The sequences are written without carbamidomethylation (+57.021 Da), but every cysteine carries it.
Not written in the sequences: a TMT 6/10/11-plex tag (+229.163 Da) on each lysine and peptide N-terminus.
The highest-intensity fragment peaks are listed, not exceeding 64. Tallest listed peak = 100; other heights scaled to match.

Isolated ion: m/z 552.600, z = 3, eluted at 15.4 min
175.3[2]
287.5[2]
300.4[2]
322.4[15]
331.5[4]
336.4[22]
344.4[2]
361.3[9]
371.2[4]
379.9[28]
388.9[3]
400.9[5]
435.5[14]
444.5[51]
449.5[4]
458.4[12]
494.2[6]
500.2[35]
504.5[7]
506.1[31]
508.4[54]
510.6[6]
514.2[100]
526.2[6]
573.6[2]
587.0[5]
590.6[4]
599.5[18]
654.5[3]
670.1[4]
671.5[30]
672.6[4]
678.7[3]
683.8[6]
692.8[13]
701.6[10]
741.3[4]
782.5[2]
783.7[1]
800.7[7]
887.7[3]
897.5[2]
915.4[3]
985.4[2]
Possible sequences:
- RGLDEDRGS(+79.97)WR, confident, 99%
PTMs: phosphorylation on S9
Theoretical neutral mass: 1654.7780 Da
Intensity explained: 43%
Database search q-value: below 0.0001
Protein's organism: Homo sapiens
Order taken from the database: R1-D4, R7-S9
Identified fragments:
175.3[2] [y1+]
287.5[2] [unassigned]
300.4[2] [unassigned]
322.4[15] [y5-H3PO4++]
331.5[4] [unassigned]
336.4[22] [b4++]
344.4[2] [unassigned]
361.3[9] [y2+]
371.2[4] [unassigned]
379.9[28] [y6-H3PO4++]
388.9[3] [unassigned]
400.9[5] [b5++]
435.5[14] [unassigned]
444.5[51] [y7-H3PO4++]
449.5[4] [unassigned]
458.4[12] [b6++]
494.2[6] [unassigned]
500.2[35] [unassigned]
504.5[7] [unassigned]
506.1[31] [unassigned]
508.4[54] [unassigned]
510.6[6] [unassigned]
514.2[100] [unassigned]
526.2[6] [unassigned]
573.6[2] [unassigned]
587.0[5] [y10-H3PO4++]
590.6[4] [unassigned]
599.5[18] [b9-H3PO4++]
654.5[3] [b4-NH3+]
670.1[4] [unassigned]
671.5[30] [b4+]
672.6[4] [b4+ iso1]
678.7[3] [unassigned]
683.8[6] [unassigned]
692.8[13] [b10-H3PO4++]
701.6[10] [unassigned]
741.3[4] [unassigned]
782.5[2] [b5-H2O+]
783.7[1] [b5-H2O+ iso1]
800.7[7] [b5+]
887.7[3] [unassigned]
897.5[2] [b6-H2O+]
915.4[3] [b6+]
985.4[2] [y7+]

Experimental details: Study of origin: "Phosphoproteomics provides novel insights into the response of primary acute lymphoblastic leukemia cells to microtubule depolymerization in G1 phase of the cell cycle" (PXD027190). The origin of the sample is Homo sapiens. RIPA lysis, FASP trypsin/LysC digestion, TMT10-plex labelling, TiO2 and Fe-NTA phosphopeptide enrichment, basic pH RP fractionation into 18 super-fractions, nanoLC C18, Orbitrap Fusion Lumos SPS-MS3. Sample conditions: strain: ALL-5 primary acute lymphoblastic leukemia cells; material: cells (G1 phase, elutriated); health: acute lymphoblastic leukemia; medium: Iscove's Modified Dulbecco's Medium with supplements; extract: phosphopeptide enriched (TiO2 and Fe-NTA). The peptides come from proteins digested with trypsin. Instrument: Orbitrap Fusion Lumos. Expect fragment mass errors of up to 0.5 m/z.